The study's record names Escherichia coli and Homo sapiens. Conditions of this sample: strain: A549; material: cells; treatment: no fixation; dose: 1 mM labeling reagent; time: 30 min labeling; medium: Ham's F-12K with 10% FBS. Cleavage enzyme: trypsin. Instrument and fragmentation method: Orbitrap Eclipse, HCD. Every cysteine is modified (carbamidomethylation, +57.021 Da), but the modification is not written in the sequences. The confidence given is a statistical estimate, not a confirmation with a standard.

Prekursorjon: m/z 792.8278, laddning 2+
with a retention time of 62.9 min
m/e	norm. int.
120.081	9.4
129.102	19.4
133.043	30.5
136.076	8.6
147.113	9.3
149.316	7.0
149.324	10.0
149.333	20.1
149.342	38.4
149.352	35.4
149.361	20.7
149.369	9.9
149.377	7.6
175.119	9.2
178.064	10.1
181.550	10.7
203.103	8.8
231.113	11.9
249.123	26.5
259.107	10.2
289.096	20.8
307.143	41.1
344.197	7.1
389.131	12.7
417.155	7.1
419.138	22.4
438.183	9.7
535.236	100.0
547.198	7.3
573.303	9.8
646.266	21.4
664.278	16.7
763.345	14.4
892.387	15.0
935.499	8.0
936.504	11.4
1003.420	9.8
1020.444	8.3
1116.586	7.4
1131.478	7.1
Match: EFCQQEVEPMCK, almost certain
Elemental formula: C65H101N17O23S3 | Precursor mass error: -0.5 ppm | Source protein: Ubiquitin thioesterase OTUB1 (OTUB1, Q96FW1) | Protein positions: 202-213 | Neutral mass: 1583.641 Da | Residues the ladder does not order: E1-Q4
Fragment assignments: {"immonium F": 120.081, "y1-H2O": 129.102, "immonium C(cam)": 133.043, "y1": 147.113, "a2": 249.123, "b2-H2O": 259.107, "CQ internal": 289.096, "y2": 307.143, "PMC internal": 389.131, "CQQ internal": 417.155, "b3-H2O": 419.138, "y3": 438.183, "y4": 535.236, "b4-H2O": 547.198, "y5-H2O": 646.266, "y5": 664.278, "y6": 763.345, "y7": 892.387, "y8-NH3": 1003.420, "y8": 1020.444, "y9-NH3": 1131.478}